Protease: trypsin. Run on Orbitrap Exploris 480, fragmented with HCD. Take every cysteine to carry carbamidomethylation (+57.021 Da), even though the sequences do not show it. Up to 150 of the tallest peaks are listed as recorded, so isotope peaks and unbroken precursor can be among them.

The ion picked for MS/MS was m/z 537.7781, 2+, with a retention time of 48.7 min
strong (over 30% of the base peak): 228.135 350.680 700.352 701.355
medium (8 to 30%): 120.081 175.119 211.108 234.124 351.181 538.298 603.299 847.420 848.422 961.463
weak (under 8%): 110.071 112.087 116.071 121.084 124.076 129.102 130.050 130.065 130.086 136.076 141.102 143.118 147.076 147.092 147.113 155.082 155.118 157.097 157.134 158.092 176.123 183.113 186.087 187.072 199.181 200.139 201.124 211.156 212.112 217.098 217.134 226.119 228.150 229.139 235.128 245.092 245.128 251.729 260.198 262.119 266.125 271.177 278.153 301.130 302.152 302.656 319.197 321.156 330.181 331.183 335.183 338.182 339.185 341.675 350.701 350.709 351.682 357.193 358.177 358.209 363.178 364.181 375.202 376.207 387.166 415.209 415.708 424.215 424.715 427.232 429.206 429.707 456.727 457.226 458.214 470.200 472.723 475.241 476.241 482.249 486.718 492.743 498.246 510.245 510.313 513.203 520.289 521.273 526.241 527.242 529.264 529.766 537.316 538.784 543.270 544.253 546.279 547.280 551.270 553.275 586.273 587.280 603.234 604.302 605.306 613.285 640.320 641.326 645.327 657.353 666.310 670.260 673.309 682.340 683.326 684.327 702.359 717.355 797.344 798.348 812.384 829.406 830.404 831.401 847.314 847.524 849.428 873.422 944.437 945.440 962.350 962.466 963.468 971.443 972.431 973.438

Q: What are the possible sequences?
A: INFPGAHYR
ID confidence: confident

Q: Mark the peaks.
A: immonium H 110.071; immonium R-17 112.087; immonium F 120.081; immonium F 13C 121.084; immonium Y 136.076; int. PG 155.082; y1-17 158.092; y1 175.119; y1 13C 176.123; a2 200.139; b2-17 211.108; b2-17 13C 212.112; int. FP-28 217.134; int. PGA 226.119; b2 228.135; b2 13C 229.139; int. NF-28 234.124; int. NF-28 13C 235.128; int. FP 245.128; int. NF 262.119; int. GAH 266.125; int. HY 301.130; y5^2 302.152; y5^2 13C 302.656; y2-17 321.156; y2 338.182; y2 13C 339.185; y6^2 350.680; y6^2 13C 351.181; y6^2 13C2 351.682; b3-18 357.193; b3-17 358.177; int. PGAH 363.178; int. PGAH 13C 364.181; b3 375.202; b3 13C 376.207; y7^2 424.215; y7^2 13C 424.715; y3-17 458.214; y8-17^2 472.723; y3 475.241; y3 13C 476.241; int. PGAHY 526.241; int. PGAHY 13C 527.242; precursor-17^2 529.264; precursor-17^2 13C 529.766; y4 546.279; y4 13C 547.280; y5-17 586.273; y5-17 13C 587.280; y5 603.299; y5 13C 604.302; y5 13C2 605.306; y6-17 683.326; y6-17 13C 684.327; y6 700.352; y6 13C 701.355; y6 13C2 702.359; y7 847.420; y7 13C 848.422; y7 13C2 849.428; y8-17 944.437; y8-17 13C 945.440; y8 961.463; y8 13C 962.466; y8 13C2 963.468

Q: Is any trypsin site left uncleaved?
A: No, none.